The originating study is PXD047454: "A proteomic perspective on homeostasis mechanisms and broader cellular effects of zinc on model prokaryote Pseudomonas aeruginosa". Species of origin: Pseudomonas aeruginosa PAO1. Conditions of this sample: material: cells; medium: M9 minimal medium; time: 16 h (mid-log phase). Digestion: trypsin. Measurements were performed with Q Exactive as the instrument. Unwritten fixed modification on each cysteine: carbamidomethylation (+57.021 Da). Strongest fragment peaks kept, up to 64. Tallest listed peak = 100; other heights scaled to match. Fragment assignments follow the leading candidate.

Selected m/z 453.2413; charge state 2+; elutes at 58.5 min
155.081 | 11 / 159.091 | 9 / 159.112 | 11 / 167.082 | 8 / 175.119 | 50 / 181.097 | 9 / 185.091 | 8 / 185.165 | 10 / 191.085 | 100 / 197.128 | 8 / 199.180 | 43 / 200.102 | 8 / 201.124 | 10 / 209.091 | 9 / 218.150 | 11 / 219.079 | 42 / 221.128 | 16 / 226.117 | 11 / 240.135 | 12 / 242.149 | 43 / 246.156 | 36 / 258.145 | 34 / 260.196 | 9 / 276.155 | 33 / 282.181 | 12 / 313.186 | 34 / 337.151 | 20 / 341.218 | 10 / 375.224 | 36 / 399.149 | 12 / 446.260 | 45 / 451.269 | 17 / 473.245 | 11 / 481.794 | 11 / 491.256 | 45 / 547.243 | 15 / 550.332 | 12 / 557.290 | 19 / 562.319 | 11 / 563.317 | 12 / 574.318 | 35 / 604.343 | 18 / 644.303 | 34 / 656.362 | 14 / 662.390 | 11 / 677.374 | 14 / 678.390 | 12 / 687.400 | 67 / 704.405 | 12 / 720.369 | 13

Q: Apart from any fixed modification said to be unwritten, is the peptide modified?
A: No, there is none to report.

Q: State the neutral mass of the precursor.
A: First m/z − 1.00728, then × 2: 904.468 Da.

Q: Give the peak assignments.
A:
276.155,y2 +EK
375.224,y3 +V
446.260,y4 +A
574.318,y5 +Q
687.400,y6 +I
219.079,b2 +SM
258.145,y2-H2O
557.290,y5-NH3
191.085,a2
313.186,int(IQA)

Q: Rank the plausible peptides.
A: SMIQAVEK - 99%

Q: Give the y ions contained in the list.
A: y2, y3, y4, y5 and y6.

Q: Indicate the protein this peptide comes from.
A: Ribosome-recycling factor (frr, O82853), residues 73 to 80.

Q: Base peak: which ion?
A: m/z 191.085 is labelled a2, which refers to the first 2 residues (SM), charge 1+, minus CO.